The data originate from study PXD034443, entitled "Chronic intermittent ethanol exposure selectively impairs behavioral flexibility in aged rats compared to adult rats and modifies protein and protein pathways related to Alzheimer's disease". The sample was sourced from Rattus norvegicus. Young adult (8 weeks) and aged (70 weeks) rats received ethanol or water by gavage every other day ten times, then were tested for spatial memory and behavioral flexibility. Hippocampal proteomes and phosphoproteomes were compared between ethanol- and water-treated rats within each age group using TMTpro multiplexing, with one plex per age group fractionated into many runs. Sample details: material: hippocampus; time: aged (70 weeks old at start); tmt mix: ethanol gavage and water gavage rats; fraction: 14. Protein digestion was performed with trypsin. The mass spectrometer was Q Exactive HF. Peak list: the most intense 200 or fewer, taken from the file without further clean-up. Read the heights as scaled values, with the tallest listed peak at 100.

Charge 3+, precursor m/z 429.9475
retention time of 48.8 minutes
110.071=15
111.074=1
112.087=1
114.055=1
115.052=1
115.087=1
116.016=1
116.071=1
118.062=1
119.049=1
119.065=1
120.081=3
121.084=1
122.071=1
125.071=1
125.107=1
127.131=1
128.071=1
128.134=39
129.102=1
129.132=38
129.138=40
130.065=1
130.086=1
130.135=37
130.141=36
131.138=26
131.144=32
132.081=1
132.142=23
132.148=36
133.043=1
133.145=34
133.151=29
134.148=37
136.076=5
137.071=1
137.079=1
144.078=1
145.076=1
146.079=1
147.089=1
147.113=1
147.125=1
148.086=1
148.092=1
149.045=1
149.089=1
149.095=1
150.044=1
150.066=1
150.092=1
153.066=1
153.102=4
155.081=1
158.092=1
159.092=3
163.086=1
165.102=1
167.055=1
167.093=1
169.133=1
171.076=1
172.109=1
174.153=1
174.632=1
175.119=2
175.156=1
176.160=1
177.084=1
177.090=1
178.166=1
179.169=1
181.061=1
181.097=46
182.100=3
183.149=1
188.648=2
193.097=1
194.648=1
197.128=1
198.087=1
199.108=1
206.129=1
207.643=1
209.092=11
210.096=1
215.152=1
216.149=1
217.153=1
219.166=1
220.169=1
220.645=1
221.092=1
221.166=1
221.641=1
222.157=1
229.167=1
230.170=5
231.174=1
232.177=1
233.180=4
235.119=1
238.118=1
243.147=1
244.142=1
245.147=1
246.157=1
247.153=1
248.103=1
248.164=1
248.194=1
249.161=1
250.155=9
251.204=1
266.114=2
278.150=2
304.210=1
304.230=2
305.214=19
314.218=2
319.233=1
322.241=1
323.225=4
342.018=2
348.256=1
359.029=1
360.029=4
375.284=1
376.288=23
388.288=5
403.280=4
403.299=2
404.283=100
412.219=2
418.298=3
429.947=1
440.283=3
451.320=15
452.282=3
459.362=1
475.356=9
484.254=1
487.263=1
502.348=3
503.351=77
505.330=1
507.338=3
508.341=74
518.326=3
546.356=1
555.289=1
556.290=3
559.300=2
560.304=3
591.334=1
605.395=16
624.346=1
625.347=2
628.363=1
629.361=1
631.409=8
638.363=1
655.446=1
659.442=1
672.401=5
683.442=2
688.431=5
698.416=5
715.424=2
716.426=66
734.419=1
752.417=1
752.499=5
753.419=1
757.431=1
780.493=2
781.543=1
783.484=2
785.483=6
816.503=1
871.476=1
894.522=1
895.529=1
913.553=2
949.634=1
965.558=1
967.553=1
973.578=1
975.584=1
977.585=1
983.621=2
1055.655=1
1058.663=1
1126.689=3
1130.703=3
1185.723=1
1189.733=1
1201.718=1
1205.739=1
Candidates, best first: {"[+304.2071]-VVPT[-18.0106]PGK[+304.2071]": "90%"}
PTMs: a TMTpro tag on the N-terminus, dehydration on T4 and a TMTpro tag on K7
Error: -0.1 ppm
Intensity explained: 74%
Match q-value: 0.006
From protein: Nucleolin (Ncl, P13383)
Position in protein: 103-109
Taxon: Rattus norvegicus
Precursor neutral mass: 1286.821 Da
Residues the ladder does not order: none
Fragment ions: 404.283 (b1), 503.351 (b2), 508.341 (y2), 181.097 (internal PT[-18.0106]), 129.138 (reporter), 128.134 (reporter), 129.132 (reporter), 130.135 (reporter), 134.148 (reporter), 132.148 (reporter), 130.141 (reporter), 133.145 (reporter), 131.144 (reporter), 133.151 (reporter), 131.138 (reporter), 132.142 (reporter), 376.288 (a1), 305.214 (intact tag), 605.395 (y3), 451.320 (y1), 475.356 (a2), 785.483 (y5), 688.431 (y4), 752.499 (a5), 153.102 (internal PT[-18.0106]-CO), 182.100 (internal PT[-18.0106] iso1), 780.493 (b5), 278.150 (internal PT[-18.0106]P), 683.442 (b4), 429.947 (prec^3+), 155.081 (internal PG), 127.131 (reporter), 655.446 (a4), 238.118 (internal T[-18.0106]PG), 197.128 (internal VP), 169.133 (internal VP-CO), 163.086 (internal PT[-18.0106]-H2O)